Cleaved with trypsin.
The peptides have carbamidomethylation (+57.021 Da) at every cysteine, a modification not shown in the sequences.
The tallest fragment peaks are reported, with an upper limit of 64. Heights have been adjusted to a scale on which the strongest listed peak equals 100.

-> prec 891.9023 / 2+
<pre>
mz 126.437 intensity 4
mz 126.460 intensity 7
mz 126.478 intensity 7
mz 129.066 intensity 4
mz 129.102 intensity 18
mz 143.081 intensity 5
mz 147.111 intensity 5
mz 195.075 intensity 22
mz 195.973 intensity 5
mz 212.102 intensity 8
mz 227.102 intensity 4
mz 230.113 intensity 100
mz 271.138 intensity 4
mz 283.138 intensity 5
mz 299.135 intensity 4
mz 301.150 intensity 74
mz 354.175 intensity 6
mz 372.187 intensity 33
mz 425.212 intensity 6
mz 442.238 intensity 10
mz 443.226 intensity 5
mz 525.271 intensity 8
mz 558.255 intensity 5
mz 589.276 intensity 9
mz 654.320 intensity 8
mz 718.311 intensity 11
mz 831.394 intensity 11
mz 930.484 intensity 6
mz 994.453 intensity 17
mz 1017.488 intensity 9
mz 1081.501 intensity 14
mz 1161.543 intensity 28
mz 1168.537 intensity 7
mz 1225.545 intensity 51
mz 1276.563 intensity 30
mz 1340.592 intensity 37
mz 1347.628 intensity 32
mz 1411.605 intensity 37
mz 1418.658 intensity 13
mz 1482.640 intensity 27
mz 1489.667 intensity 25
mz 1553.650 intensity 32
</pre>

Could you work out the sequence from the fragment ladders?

Precursor neutral mass is 1781.790 Da (m/z 891.9023, charge state 2+).

y series | from C-terminus | start H2O + H+ (19.018):
y1 147.111: +128.093 = K
y ion 442.238: +295.127 = a stretch of undetermined residues
y ion 589.276: +147.038 = M(+15.99)
y ion 718.311: +129.035 = E
y ion 831.394: +113.083 = L/I
y ion 994.453: +163.059 = Y
y ion 1081.501: +87.048 = S
y ion 1168.537: +87.036 = S
y ion 1225.545: +57.008 = G
y ion 1411.605: +186.060 = tentatively W, or A + D, or E + G, order unknown
y ion 1482.640: +71.035 = A
From the final y ion to the whole peptide (MH+): 300.16 = a stretch of undetermined residues

The b ladder begins at 1.007 (a proton) and is read from the N-terminus:
b2 230.113: +229.106 = tentatively Q + T, order unknown
b3 301.150: +71.037 = A
b4 372.187: +71.037 = A
b5 443.226: +71.039 = A
b6 558.255: +115.029 = D

From these steps alone: <229.106>AAADGSSYLEM[Oxidation]<295.127>K. L = Leu or Ile.

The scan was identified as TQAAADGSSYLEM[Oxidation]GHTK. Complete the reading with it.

229.106 Da is TQ, whose residues add up to 229.106.
295.127 Da is GHT, whose residues add up to 295.128.
Total: 1781.789 Da calculated, 1781.790 Da from the precursor.

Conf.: near certain, 99%
Assignments:
129.102: y1-H2O
143.081: int(AA)
147.111: y1
212.102: b2-H2O
230.113: b2
271.138: int(QAA)
283.138: b3-H2O
301.150: b3
354.175: b4-H2O
372.187: b4
425.212: b5-H2O
442.238: y4
443.226: b5
558.255: b6
589.276: y5
654.320: y6-CH4SO
718.311: y6
831.394: y7
994.453: y8
1081.501: y9
1161.543: y11-CH4SO
1168.537: y10
1225.545: y11
1340.592: y12
1411.605: y13
1418.658: y14-CH4SO
1482.640: y14